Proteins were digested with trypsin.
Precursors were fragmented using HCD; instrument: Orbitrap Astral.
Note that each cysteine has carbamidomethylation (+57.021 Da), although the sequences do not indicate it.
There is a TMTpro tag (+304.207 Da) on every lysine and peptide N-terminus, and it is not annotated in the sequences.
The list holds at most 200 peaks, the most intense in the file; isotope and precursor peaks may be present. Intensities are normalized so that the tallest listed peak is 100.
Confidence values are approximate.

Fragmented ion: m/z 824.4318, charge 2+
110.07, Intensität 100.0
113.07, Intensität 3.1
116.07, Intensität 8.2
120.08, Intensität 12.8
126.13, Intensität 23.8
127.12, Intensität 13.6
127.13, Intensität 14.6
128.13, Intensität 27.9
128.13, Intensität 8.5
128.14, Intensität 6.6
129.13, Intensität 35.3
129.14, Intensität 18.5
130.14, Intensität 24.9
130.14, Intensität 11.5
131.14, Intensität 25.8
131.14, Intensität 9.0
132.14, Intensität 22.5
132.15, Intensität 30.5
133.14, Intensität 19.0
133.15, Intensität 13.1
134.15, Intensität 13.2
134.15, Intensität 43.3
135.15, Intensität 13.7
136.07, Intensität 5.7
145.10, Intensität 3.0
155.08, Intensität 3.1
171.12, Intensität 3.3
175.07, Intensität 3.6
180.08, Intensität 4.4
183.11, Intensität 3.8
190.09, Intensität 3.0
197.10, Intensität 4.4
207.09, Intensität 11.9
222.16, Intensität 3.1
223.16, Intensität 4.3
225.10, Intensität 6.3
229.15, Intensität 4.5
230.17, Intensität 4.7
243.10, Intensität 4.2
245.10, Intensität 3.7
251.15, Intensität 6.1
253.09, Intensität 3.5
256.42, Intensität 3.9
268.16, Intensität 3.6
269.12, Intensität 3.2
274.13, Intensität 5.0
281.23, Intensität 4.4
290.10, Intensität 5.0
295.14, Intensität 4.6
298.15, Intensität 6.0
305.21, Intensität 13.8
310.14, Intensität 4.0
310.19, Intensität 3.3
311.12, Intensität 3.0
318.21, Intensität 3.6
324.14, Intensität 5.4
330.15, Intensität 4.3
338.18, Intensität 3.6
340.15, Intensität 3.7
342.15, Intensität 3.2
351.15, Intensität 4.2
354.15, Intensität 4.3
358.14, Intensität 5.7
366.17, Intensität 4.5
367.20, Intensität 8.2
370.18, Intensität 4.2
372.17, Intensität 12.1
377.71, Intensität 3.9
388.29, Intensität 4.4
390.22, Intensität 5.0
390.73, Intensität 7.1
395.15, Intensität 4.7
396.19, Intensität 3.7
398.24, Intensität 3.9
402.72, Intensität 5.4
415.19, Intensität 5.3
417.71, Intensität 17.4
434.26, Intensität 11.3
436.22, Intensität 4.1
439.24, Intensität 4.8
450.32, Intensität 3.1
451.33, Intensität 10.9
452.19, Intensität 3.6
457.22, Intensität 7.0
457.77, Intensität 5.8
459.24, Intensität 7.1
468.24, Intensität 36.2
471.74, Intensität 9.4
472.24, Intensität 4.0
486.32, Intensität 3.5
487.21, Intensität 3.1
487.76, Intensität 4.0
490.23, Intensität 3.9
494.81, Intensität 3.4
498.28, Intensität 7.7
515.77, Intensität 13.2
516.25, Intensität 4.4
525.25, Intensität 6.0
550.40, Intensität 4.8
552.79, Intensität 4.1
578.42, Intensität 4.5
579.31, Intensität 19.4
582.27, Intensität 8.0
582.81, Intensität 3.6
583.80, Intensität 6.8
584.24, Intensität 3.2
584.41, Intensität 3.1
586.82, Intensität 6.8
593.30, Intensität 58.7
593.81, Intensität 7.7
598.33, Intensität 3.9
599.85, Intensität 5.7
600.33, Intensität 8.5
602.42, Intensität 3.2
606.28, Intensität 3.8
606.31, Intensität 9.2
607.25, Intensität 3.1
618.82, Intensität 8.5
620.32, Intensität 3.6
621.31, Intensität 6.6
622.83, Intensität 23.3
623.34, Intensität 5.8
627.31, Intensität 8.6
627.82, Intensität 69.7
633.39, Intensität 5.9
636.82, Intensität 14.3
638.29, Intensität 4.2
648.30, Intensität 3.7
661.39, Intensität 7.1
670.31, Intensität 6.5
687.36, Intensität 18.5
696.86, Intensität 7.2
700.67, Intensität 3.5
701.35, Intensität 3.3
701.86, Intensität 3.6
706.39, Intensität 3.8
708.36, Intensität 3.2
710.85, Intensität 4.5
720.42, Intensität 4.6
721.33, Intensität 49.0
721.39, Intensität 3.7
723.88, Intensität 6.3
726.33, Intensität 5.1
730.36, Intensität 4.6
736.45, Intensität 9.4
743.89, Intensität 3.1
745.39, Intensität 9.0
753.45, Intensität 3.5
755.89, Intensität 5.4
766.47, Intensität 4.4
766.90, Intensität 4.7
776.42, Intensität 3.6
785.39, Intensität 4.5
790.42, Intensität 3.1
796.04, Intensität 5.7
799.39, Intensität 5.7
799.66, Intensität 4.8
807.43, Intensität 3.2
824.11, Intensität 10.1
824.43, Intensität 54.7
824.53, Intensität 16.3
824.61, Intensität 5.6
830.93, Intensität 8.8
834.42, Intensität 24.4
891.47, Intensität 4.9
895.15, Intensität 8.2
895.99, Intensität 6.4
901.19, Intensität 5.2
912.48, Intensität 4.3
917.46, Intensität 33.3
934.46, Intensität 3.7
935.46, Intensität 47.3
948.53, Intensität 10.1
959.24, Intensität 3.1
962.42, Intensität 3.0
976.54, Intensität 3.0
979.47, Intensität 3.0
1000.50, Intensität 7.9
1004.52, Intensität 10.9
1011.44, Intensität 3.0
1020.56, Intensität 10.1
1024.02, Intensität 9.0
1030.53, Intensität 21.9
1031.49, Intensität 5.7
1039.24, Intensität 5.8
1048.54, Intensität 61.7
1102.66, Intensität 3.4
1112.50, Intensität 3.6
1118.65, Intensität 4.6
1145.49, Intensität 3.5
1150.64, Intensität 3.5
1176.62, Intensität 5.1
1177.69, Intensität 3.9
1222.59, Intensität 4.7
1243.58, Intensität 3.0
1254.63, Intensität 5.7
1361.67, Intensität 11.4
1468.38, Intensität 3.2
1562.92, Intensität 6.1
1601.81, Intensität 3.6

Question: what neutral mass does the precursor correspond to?
1646.849 Da, i.e. (m/z − 1.00728) × 2.

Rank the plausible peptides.
* EGDDLTLHSFLP (prob. 0.99)

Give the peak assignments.
110.07 → Imm-H
116.07 → y1
120.08 → Imm-F
126.13 → tag reporter
127.12 → tag reporter
127.13 → tag reporter
128.13 → tag reporter
128.13 → tag reporter
128.14 → tag reporter
129.13 → tag reporter
129.14 → tag reporter
130.14 → tag reporter
130.14 → tag reporter
131.14 → tag reporter
131.14 → tag reporter
132.14 → tag reporter
132.15 → tag reporter
133.14 → tag reporter
133.15 → tag reporter
134.15 → tag reporter
134.15 → tag reporter
135.15 → tag reporter
197.10 → int HS-CO
207.09 → int HS-H2O
225.10 → int HS
229.15 → y2
251.15 → int LH
305.21 → tag ion
338.18 → int LHS
354.15 → int HSF-H2O
372.17 → int HSF
434.26 → b1
593.30 → b8++
593.81 → b8++ M+1
606.31 → b3
627.82 → b9-H2O++
636.82 → b9++
701.35 → b10-H2O++
721.33 → b4
766.90 → b11++
824.43 → p++
834.42 → b5
917.46 → b6-H2O
935.46 → b6
1030.53 → b7-H2O
1048.54 → b7
1254.63 → b9-H2O

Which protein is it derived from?
P-selectin glycoprotein ligand 1 (SELPLG, Q14242), residues 401 to 412.

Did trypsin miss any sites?
Missed sites: 0.